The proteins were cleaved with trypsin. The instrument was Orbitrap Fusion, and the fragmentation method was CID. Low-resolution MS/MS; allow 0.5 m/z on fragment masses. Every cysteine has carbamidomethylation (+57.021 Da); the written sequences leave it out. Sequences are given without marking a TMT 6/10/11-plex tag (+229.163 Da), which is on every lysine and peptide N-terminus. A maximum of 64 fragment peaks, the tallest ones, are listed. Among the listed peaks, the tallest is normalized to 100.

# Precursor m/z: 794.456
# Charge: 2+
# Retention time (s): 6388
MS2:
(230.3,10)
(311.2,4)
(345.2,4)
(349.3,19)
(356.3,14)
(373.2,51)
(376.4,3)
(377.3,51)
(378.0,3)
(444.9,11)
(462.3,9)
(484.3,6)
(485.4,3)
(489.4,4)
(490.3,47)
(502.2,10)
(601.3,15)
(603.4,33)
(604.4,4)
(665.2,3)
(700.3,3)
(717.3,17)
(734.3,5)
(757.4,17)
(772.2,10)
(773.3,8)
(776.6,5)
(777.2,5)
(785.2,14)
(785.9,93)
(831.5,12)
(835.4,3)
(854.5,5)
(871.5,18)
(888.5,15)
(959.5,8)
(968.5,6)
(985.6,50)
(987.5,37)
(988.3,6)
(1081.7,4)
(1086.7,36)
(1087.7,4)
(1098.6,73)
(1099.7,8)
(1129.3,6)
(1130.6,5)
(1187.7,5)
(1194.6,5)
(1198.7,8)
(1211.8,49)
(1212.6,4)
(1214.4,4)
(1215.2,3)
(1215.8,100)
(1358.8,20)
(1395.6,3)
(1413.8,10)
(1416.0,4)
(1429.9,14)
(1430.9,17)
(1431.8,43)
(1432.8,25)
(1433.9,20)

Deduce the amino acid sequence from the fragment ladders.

Precursor: m/z 794.456; charge: 2+; neutral mass: 1586.897 Da.

y series, read from the C-terminus, beginning at water plus a proton (19.018):
y ion 373.2: +354.2 = an open gap
y ion 502.2: +129.0 = E
y ion 601.3: +99.1 = V
y ion 757.4: +156.1 = maybe R, or G + V; order not shown
y ion 871.5: +114.1 = N
y ion 985.6: +114.1 = N
y ion 1098.6: +113.0 = L/I
y ion 1211.8: +113.2 = L/I
From the final y ion to the whole peptide (MH+): 376.1 = F with the terminal +229.16

Reading from the N-terminal end, the b series starts at a proton (1.007):
b1 377.3: +376.3 = F with the terminal +229.16
b2 490.3: +113.0 = L/I
b3 603.4: +113.1 = L/I
b4 717.3: +113.9 = N
b5 831.5: +114.2 = N
b6 888.5: +57.0 = G
b7 987.5: +99.0 = V
b8 1086.7: +99.2 = V
b9 1215.8: +129.1 = E
b11 1413.8: +198.0 = maybe P + T, or V + V; order not shown
What remains between the final b ion and the whole peptide (MH+, less water)? 156.1 = R

The steps fix FLLNNGVVE(198.0 Da)R, where a mass stands for residues that they leave open. Leu and Ile weigh the same, so both are written L.

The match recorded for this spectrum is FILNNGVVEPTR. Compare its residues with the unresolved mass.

198.0: PT, 198.100 by calculation
Peptide mass: 1586.898 Da (calculated).

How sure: high
Peak labels:
349.3 → a1
356.3 → y3-17
373.2 → y3
377.3 → b1
462.3 → a2
490.3 → b2
502.2 → y4
601.3 → y5
603.4 → b3
604.4 → b3 M+1
717.3 → b4
757.4 → y7
785.9 → prec-18^2
831.5 → b5
854.5 → y8-17
871.5 → y8
888.5 → b6
968.5 → y9-17
985.6 → y9
987.5 → b7
1086.7 → b8
1087.7 → b8 M+1
1098.6 → y10
1099.7 → y10 M+1
1187.7 → a9
1194.6 → y11-17
1198.7 → b9-17
1211.8 → y11
1212.6 → y11 M+1
1215.8 → b9
1413.8 → b11